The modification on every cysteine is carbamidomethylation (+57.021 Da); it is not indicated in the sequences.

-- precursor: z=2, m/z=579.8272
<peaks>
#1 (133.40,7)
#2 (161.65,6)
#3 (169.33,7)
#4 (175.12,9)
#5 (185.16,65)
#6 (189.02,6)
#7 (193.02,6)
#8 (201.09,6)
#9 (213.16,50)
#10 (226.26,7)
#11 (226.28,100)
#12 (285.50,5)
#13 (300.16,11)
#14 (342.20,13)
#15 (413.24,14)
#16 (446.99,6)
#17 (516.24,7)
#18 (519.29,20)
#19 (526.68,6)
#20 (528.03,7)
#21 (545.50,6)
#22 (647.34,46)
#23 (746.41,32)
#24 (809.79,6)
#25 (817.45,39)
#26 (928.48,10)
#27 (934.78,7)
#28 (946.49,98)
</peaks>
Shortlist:
* LVEAVQTATAR, probability 0.99
Monoisotopic mass: 1157.6404 Da | Mass error: -0.5 ppm | Matched intensity: 69% | Bonds covered: 6 of 10 | Protein's organism: Chlamydomonas reinhardtii | Neutral mass: 1157.640 Da | Order taken from the database: L1-V2, T7-A10
Fragment annotation:
175.12	y1
185.16	a2
201.09	internal EA
213.16	b2
300.16	internal VEA
342.20	b3
413.24	b4
519.29	y5
647.34	y6
746.41	y7
817.45	y8
928.48	y9-H2O
946.49	y9

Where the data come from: Species in the dataset: Synechocystis sp. PCC 6803 and Chlamydomonas reinhardtii. Experimental condition: extract: co-immunoprecipitation eluate, in-gel trypsin digest. Digested with trypsin. The method of fragmentation was HCD.